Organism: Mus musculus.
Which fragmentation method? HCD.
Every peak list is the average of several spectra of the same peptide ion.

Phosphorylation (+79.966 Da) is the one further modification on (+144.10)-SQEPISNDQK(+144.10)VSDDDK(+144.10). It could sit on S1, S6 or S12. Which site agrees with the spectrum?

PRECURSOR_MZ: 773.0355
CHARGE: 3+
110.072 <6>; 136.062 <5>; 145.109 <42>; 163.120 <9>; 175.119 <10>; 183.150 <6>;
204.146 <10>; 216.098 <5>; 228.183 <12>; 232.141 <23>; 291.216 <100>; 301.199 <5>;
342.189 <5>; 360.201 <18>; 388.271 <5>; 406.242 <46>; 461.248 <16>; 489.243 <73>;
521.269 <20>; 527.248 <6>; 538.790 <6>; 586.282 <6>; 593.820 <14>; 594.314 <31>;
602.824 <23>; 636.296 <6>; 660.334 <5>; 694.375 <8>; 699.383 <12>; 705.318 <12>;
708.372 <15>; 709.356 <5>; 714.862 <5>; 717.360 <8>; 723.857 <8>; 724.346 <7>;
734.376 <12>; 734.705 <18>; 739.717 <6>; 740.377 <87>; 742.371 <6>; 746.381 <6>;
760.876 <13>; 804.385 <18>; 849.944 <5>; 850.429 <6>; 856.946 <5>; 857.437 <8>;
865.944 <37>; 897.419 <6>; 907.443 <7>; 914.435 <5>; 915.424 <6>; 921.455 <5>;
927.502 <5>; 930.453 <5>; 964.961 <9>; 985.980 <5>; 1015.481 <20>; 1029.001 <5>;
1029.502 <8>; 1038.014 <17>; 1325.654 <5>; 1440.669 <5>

S12 is the site: (+144.10)-SQEPISNDQK(+144.10)VS(+79.97)DDDK(+144.10). Placement on S12 fits b_10^2+ at 708.372 and b_8 at 1015.481; placement on S6 does not. The signal assigned to b_1 at 232.141, b_3 at 489.243 and b_8 at 1015.481 is compatible with S12 and not with S1.

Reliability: 99%
Ion assignments: 145.11 tag ion, 204.15 a_1, 232.14 b_1, 291.22 y_1, 342.19 b_2-H2O, 360.20 b_2, 406.24 y_2, 461.25 a_3, 489.24 b_3, 521.27 y_3, 527.25 internal-PISND, 538.79 y_7-H3PO4^2+, 602.82 y_8-H3PO4^2+, 636.30 y_4, 660.33 y_9-H3PO4^2+, 699.38 b_5, 705.32 y_5-H3PO4, 708.37 b_10^2+, 717.36 y_10-H3PO4^2+, 740.38 prec-H3PO4^3+, 760.88 y_11-H3PO4^2+, 804.39 y_6-H3PO4, 865.94 y_13-H3PO4^2+, 907.44 b_14-H3PO4^2+, 964.96 b_15-H3PO4^2+, 1015.48 b_8